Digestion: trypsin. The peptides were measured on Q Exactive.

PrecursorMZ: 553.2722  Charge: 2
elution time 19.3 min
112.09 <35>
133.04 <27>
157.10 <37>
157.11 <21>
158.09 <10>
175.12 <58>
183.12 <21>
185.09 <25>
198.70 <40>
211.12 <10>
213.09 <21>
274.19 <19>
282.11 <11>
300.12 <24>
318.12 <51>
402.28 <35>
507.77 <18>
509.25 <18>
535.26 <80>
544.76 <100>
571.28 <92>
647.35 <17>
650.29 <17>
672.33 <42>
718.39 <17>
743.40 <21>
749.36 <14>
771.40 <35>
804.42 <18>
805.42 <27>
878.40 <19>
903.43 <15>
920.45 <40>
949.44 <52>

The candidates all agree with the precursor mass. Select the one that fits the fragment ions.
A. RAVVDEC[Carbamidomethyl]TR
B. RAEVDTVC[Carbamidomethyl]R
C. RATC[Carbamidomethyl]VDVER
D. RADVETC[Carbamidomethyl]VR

Option B.

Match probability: 99%
Peak identities:
- 112.09: imm. R-NH3
- 133.04: imm. C(cam)
- 157.11: y1-H2O+
- 158.09: y1-NH3+
- 175.12: y1+
- 211.12: b2-NH3+
- 318.12: y2-NH3+
- 535.26: y4+
- 544.76: precursor-NH3++
- 571.28: b5+
- 650.29: y5+
- 672.33: b6+
- 743.40: a7+
- 749.36: y6+
- 771.40: b7+
- 878.40: y7+
- 949.44: y8+